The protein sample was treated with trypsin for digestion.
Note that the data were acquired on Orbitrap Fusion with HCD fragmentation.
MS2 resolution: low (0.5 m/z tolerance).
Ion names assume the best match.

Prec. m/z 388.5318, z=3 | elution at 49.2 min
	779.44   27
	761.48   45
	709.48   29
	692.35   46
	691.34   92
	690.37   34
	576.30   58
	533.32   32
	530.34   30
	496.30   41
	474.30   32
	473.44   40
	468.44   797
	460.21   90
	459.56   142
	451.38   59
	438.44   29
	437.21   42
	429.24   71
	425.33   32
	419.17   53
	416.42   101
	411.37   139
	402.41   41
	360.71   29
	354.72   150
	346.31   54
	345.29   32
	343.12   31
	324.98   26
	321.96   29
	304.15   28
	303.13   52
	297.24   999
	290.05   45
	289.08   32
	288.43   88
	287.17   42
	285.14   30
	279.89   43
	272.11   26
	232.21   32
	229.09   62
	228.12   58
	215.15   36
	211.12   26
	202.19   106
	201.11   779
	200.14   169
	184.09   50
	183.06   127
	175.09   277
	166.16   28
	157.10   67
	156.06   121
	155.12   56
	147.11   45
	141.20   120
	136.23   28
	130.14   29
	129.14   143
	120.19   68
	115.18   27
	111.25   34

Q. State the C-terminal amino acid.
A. Arginine, written R.

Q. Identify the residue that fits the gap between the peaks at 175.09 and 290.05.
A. gap=114.96; residue=aspartate (D); residue mass=115.03

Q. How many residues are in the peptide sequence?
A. The peptide is 9 residues long.

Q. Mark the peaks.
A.
175.09  y1+
290.05  y2+
297.24  y4++
354.72  y5++
411.37  y6++
468.44  y7++
229.09  b2+
343.12  b3+
288.43  y4-H2O++
691.34  y5-NH3+
211.12  b2-H2O+
201.11  a2+
120.19  imm(F)
692.35  y5-NH3+ 13C

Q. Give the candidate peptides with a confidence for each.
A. DINLDFRDR - secure